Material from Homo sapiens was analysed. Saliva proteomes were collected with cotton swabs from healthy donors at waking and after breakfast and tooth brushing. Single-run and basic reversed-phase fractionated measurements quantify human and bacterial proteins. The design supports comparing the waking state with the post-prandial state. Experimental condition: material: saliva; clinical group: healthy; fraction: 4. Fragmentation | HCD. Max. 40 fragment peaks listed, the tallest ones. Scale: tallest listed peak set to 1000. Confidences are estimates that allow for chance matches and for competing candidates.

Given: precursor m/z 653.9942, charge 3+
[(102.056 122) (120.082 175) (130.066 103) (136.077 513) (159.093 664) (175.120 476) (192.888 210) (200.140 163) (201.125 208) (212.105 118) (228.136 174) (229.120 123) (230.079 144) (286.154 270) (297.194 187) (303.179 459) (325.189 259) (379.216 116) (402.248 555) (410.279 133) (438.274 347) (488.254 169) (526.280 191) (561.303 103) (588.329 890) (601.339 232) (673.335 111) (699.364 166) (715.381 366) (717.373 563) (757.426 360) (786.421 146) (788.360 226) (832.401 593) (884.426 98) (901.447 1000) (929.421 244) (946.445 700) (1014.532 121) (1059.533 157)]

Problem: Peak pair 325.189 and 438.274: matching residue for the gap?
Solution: A gap of 113.085 fits leucine or isoleucine (L/I), residue mass 113.084.

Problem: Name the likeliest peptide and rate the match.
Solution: IPGGIYNADLNDEWVQR, very strong, 98%

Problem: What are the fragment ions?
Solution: y1 +R 175.120, y2 +Q 303.179, y3 +V 402.248, y4 +W 588.329, y5 +E 717.373, y6 +D 832.401, y7 +N 946.445, y8 +L 1059.533, b4 325.189, b5 +I 438.274, b6 +Y 601.339, b7 +N 715.381, b8 +A 786.421, b9 +D 901.447, b10 +L 1014.532, y2-NH3 286.154, y5-H2O 699.364, y7-NH3 929.421, b9-NH3 884.426, a4 297.194, a5 410.279, int LN-CO 200.140, int DL-CO 201.125, int PGG 212.105, int LN 228.136, int DL 229.120, int ND 230.079, int PGGIY 488.254, immonium E 102.056, immonium Y 136.077, immonium W 159.093